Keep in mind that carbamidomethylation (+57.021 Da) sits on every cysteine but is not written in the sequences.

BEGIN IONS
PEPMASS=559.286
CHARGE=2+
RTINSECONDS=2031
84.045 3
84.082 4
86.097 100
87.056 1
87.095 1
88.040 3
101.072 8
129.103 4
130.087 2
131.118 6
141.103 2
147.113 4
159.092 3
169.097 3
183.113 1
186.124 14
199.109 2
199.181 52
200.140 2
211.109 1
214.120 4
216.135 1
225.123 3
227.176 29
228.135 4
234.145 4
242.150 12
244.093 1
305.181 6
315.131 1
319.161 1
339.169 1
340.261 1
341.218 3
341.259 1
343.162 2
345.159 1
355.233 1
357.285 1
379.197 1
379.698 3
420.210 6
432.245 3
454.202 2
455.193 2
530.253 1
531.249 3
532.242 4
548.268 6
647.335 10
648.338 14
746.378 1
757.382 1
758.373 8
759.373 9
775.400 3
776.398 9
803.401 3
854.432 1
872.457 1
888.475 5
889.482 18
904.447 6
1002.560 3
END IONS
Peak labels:
m/z 147.113: y(1)
m/z 319.161: y(3)
m/z 432.245: y(4)
m/z 746.378: y(6)
m/z 803.401: y(7)
m/z 904.447: y(8)
m/z 214.120: b(2)
m/z 129.103: y(1)-H2O
m/z 130.087: y(1)-NH3
m/z 87.056: a(1)
m/z 186.124: a(2)
m/z 84.045: immonium Q-NH3
m/z 84.082: immonium K-NH3
m/z 86.097: immonium L/I
m/z 88.040: immonium D
m/z 101.072: immonium Q
m/z 159.092: immonium W
Top hit: NVTGWQLGDK
ID confidence: 99%
Modifications: none
Share of listed intensity explained: 39%
Likely co-fragmented peptide: LLLQVQDASK [z=2] - b(2) 227.176, y(2) 234.145, y(3) 305.181, b(3) 340.261, y(4) 420.210, y(5) 548.268, y(6) 647.335, y(8) 888.475

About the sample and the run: Peptides were generated by digestion with trypsin. Ion dissociation was performed by HCD.